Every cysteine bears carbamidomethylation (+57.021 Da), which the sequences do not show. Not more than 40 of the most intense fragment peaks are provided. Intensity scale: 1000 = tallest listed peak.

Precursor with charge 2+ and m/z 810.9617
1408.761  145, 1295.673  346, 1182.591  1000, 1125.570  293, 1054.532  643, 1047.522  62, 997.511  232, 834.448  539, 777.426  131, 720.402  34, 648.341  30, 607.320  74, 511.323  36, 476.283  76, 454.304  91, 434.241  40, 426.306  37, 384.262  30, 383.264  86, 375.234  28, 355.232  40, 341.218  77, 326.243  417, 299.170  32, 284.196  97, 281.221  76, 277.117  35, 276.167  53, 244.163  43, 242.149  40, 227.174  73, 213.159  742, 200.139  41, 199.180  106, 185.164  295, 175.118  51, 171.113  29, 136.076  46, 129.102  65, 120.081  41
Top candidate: IVILGAGYGGLMTVTR (firm)
Calculated monoisotopic mass: 1619.9069 Da
Precursor error: +1.2 ppm
Bonds covered: 14 of 15
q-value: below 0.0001
Protein match: NAD-disulfide oxidoreductase (BATR1942_13880, A0ABM5M0M1)
Residues: 8-23
Observed mass: 1619.909 Da
Order not fixed by the main ion series: I1-V2
Peak assignments: 1182.591 [y(12)], 213.159 [b(2)], 1054.532 [y(10)], 834.448 [y(8)], 326.243 [b(3)], 1295.673 [y(13)], 185.164 [a(2)], 1125.570 [y(11)], 997.511 [y(9)], 1408.761 [y(14)], 777.426 [y(7)], 199.180 [int(IL-28)], 284.196 [int(ILG)], 383.264 [int(VILG)], 476.283 [y(4)], 607.320 [y(5)], 227.174 [int(IL)], 276.167 [y(2)], 175.118 [y(1)], 136.076 [Imm-Y], 242.149 [int(LGA)], 355.232 [int(ILGA)], 720.402 [y(6)], 299.170 [int(LGAG)], 648.341 [y(13)^2+], 171.113 [int(LG)], 375.234 [y(3)]

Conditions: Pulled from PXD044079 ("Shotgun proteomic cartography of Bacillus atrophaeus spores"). In terms of species, the sample is from Bacillus atrophaeus ATCC 9372. The sample: strain: ATCC 9372; material: spores; extract: SDS-PAGE single band, trypsin digest. Digestion was done with trypsin. Mass spectrometer: Q Exactive HF.